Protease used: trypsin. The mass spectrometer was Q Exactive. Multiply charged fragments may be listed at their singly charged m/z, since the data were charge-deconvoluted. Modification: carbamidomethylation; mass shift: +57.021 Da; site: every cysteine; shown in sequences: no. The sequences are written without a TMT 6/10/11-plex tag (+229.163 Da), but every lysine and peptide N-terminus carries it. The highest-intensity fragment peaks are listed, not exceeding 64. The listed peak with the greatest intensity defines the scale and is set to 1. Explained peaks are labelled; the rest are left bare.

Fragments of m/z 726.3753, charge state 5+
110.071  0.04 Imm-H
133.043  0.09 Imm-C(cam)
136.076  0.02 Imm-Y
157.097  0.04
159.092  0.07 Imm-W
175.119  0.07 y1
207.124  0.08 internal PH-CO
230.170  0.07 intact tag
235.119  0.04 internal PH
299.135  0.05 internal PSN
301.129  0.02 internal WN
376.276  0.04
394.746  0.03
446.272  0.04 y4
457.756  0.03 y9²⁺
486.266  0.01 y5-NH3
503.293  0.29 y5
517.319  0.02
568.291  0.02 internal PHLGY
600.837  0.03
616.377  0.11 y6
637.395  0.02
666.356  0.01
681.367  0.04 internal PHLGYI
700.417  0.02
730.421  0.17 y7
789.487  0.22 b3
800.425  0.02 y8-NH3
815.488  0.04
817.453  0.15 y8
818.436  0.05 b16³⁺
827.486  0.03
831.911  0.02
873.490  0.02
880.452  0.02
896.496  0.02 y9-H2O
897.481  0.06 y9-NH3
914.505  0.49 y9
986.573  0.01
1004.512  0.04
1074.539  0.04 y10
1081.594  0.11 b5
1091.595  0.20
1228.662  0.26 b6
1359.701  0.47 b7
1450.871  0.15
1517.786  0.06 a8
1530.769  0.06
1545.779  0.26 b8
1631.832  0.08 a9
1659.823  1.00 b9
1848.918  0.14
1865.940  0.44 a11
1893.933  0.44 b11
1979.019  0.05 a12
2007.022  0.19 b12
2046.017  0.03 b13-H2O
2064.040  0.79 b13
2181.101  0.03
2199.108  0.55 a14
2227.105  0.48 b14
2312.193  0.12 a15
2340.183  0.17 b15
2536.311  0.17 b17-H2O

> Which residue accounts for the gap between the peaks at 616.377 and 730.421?
The peaks are 114.044 apart, matching asparagine (N) with residue mass 114.043.

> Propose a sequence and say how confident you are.
- SKDYEFMWNPHLGYILTCPSNLGTGLR	0.99

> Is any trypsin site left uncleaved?
The peptide has 1, after K2.